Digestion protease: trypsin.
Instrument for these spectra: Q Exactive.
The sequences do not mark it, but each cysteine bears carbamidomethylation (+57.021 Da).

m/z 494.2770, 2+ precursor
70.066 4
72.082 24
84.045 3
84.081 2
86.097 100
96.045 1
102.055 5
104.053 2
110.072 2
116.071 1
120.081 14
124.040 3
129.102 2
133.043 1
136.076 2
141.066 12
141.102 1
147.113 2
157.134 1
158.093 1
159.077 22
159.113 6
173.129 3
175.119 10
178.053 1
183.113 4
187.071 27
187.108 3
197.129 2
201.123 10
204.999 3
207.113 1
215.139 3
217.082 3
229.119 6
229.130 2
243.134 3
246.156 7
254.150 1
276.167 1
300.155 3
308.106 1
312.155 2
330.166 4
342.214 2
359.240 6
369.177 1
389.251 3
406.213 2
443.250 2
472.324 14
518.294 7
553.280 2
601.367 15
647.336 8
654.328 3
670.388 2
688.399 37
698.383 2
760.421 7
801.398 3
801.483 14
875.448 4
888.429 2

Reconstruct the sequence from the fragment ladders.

At charge 2+, a precursor m/z of 494.2770 gives a neutral mass of 986.539 Da.

y ions, from the C-terminus, starting at water plus a proton (19.018):
y1 175.119: +156.101 = R
y2 246.156: +71.037 = A
y3 359.240: +113.084 = L/I
y4 472.324: +113.084 = L/I
y5 601.367: +129.043 = E
y6 688.399: +87.032 = S
y7 801.483: +113.084 = L/I
From the final y ion to the full peptide (MH+): 186.06 = possibly W, or A + D, or E + G (order not shown)

The b series goes from the N-terminus, and its starting value is a proton (1.007):
b ion 187.071: +186.064 = possibly W, or A + D, or E + G (order not shown)
b ion 300.155: +113.084 = L/I

So far the sequence reads (186.064 Da)LSELLAR, with masses in place of the unread parts. L = Leu or Ile.

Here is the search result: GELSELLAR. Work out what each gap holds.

186.064: GE, 186.064 by calculation
Its calculated mass is 986.540 Da, and the precursor gives 986.539.

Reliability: almost certain
Peak assignments: 84.045 [imm E-H2O], 86.097 [imm L/I], 102.055 [imm E], 158.093 [y1-NH3+], 159.077 [a2+], 173.129 [internal LS-CO], 175.119 [y1+], 183.113 [internal LS-H2O], 187.071 [b2+], 201.123 [internal LS], 215.139 [internal EL-CO], 217.082 [internal SE], 229.130 [y2-NH3+], 243.134 [internal EL], 246.156 [y2+], 300.155 [b3+], 312.155 [internal ELS-H2O], 330.166 [internal ELS], 342.214 [y3-NH3+], 359.240 [y3+], 369.177 [b4-H2O+], 443.250 [internal LSEL], 472.324 [y4+], 601.367 [y5+], 670.388 [y6-H2O+], 688.399 [y6+], 801.483 [y7+]